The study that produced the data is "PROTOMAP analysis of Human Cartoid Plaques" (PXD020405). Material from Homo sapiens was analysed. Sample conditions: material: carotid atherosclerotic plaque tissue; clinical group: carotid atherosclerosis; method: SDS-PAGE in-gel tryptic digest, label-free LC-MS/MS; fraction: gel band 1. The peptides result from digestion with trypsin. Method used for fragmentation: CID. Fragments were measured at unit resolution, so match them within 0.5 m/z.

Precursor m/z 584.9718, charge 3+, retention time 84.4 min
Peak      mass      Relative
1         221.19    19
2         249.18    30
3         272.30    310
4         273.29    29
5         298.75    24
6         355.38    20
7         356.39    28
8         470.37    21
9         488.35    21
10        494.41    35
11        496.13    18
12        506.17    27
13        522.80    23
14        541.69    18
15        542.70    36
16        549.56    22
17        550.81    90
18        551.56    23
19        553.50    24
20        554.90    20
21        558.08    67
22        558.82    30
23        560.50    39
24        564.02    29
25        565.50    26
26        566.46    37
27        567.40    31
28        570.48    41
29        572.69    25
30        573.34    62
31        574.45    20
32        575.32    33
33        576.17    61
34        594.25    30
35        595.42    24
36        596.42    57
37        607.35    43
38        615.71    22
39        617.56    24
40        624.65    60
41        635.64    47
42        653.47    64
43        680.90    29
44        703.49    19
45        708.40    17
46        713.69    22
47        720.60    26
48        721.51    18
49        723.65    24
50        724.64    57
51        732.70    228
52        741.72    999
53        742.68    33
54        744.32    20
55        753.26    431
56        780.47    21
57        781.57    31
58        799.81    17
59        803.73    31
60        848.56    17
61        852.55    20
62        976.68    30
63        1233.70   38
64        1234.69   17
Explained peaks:
- 741.72: b13++
- 753.26: y13++
- 272.30: y2
- 732.70: b13-H2O++
- 724.64: y12++
- 560.50: y9++
- 249.18: b2
- 976.68: b9
- 680.90: y11++
- 506.17: b5
First choice: FTGSLQQLTVHPD(+57.02)PR
Certainty: 35%
Other candidates: FTGSLQQLTVH(+57.02)PDPR - 30%
Same sequence; the site is what is uncertain.